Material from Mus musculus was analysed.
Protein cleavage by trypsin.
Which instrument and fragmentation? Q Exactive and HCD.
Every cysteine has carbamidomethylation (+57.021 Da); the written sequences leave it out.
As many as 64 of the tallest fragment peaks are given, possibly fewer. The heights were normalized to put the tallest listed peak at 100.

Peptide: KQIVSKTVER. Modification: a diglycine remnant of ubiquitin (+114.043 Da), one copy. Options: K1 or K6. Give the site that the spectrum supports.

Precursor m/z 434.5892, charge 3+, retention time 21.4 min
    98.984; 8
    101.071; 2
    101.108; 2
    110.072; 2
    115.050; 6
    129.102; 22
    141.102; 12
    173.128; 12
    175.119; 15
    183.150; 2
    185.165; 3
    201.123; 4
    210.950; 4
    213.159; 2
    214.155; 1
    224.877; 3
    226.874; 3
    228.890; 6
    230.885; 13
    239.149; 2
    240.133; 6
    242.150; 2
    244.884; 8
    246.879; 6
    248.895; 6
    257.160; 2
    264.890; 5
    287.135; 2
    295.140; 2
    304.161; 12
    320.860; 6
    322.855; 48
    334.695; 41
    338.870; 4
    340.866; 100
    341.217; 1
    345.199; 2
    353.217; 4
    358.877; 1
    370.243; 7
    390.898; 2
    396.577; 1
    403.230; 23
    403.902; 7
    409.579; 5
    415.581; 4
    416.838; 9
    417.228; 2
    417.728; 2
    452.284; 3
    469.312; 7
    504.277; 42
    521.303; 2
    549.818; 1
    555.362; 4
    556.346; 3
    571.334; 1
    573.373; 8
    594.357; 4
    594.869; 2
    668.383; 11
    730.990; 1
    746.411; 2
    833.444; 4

K6 is the site: KQIVSK(+114.04)TVER. The evidence from b(3) at 370.243, b(4) at 469.312 and y(6) at 833.444 fits K6 and not K1.

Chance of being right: 99%
Peak labels:
101.071  imm. Q
101.108  a(1)
175.119  y(1)
239.149  b(2)-H2O
240.133  b(2)-NH3
257.160  b(2)
287.135  y(2)-NH3
304.161  y(2)
341.217  int(QIV)
353.217  b(3)-NH3
370.243  b(3)
403.230  y(3)
417.228  y(6)^2+
452.284  b(4)-NH3
469.312  b(4)
504.277  y(4)
556.346  b(5)
746.411  y(5)
833.444  y(6)